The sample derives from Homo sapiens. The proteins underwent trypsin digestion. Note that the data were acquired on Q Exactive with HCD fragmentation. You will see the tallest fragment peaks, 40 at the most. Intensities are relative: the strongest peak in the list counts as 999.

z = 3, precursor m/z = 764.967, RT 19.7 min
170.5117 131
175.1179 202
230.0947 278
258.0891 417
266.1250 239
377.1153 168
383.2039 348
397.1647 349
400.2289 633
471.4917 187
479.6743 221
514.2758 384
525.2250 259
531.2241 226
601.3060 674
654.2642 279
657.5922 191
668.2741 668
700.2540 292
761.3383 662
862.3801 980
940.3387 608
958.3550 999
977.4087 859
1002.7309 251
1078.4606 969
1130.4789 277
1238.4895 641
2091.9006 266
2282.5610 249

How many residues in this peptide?
Number of residues: 19.

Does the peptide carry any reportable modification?
Reportable modification: yes; carbamidomethylation on C6, carbamidomethylation on C10 and carbamidomethylation on C14.

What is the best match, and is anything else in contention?
MQHQEC[+57.0215]GSPC[+57.0215]TDTC[+57.0215]SNPQR
How sure: very high, 99%

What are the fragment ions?
m/z 958.36: b(8)
m/z 862.38: y(7)
m/z 1078.46: y(9)
m/z 977.41: y(8)
m/z 601.31: y(5)
m/z 668.27: y(11)^2
m/z 761.34: y(6)
m/z 1238.49: y(10)
m/z 400.23: y(3)
m/z 940.34: b(8)-H2O
m/z 258.09: internal PC[+57.0215]
m/z 514.28: y(4)
m/z 397.16: b(3)
m/z 383.20: y(3)-NH3
m/z 654.26: b(5)
m/z 230.09: internal PC[+57.0215]-CO
m/z 525.23: b(4)
m/z 266.13: internal QH
m/z 531.22: y(9)-NH3^2
m/z 479.67: b(8)^2
m/z 175.12: y(1)
m/z 377.12: internal C[+57.0215]TD

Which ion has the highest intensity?
Peak at m/z 958.3550, assigned b(8): the first 8 residues (MQHQECGS), charge 1+.

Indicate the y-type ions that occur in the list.
y1, y3, y4, y5, y6, y7, y8, y9, y10 and y11.